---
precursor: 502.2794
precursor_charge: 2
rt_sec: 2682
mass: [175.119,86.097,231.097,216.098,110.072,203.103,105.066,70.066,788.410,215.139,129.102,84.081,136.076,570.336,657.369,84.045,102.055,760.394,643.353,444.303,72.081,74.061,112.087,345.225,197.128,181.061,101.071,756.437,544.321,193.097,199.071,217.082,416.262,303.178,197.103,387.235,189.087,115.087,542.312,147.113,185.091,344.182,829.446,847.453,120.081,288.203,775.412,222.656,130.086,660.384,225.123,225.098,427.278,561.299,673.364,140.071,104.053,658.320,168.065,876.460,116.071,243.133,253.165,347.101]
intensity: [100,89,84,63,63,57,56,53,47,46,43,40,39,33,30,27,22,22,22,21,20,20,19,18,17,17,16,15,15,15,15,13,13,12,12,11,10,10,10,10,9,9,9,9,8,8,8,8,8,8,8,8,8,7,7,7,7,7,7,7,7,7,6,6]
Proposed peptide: TEITDLRR
Confidence: 98%
Chemical formula: C41H74N14O15; Intensity explained: 37%; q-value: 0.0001; Protein match: Keratin, type I cytoskeletal 15 (KRT15, P19012); Taxon: Homo sapiens
Fragment ions:
175.119 → y(1)
444.303 → y(3)
660.384 → y(5)
387.235 → y(6)++
231.097 → b(2)
344.182 → b(3)
829.446 → b(7)
427.278 → y(3)-NH3
542.312 → y(4)-NH3
643.353 → y(5)-NH3
756.437 → y(6)-NH3
74.061 → a(1)
203.103 → a(2)
84.045 → immonium E-H2O
86.097 → immonium L/I
102.055 → immonium E
112.087 → immonium R-NH3

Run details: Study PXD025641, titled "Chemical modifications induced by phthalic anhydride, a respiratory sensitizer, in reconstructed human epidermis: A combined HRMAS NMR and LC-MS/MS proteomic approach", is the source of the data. Taxon: Homo sapiens. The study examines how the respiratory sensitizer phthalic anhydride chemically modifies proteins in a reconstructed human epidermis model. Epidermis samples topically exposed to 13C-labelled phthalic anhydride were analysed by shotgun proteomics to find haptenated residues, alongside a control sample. Sample conditions: material: reconstructed human epidermis; treatment: phthalic anhydride (13C). The protease used was trypsin. Measurements were performed with Q Exactive HF as the instrument.